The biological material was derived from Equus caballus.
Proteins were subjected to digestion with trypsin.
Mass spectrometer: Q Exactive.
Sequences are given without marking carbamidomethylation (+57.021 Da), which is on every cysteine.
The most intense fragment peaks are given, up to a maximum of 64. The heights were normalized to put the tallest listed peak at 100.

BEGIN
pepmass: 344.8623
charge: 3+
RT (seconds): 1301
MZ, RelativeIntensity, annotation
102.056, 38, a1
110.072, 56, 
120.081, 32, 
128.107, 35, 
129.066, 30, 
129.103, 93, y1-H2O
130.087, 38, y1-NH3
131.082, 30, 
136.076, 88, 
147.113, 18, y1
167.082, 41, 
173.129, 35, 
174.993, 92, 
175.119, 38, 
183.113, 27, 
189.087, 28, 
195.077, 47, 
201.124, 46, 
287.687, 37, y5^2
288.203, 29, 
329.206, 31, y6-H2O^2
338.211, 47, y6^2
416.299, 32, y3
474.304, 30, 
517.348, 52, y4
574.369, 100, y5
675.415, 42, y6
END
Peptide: EEVTGTLRK
Conf.: very high, 99%
Molecular formula: C43H77N13O16 | Mass error: +3.8 ppm | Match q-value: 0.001 | Stretches of unproven order: E1-V3, L7-R8